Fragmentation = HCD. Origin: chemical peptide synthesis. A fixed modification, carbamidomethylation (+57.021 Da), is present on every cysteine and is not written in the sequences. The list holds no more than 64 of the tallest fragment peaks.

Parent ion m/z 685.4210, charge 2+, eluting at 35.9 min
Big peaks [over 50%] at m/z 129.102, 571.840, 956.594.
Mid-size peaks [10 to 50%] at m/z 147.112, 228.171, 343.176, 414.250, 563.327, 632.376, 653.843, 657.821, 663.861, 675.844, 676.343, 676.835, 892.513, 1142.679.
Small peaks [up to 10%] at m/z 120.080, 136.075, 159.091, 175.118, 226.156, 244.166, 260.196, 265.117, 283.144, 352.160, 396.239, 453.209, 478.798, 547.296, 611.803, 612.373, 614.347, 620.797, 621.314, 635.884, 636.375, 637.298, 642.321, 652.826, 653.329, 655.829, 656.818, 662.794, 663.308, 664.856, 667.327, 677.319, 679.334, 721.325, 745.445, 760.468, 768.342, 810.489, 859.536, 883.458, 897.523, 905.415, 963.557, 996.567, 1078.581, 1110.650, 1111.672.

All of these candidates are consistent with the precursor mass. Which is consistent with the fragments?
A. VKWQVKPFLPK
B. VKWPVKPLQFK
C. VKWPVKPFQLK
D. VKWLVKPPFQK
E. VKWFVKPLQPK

Option C. b and y ions matched: 10 for A, 12 for B, 14 for C, 9 for D and 10 for E.

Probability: 99%
Peak assignments: 956.59 = y8; 571.84 = y9^2; 129.10 = y1-18; 414.25 = b3; 228.17 = b2; 1142.68 = y9; 632.38 = y5; 563.33 = y9-17^2; 147.11 = y1; 635.88 = y10^2; 260.20 = y2; 478.80 = y8^2; 396.24 = b3-18; 1110.65 = b9; 859.54 = y7; 120.08 = immonium F; 159.09 = immonium W; 760.47 = y6; 612.37 = b10^2; 226.16 = internal KP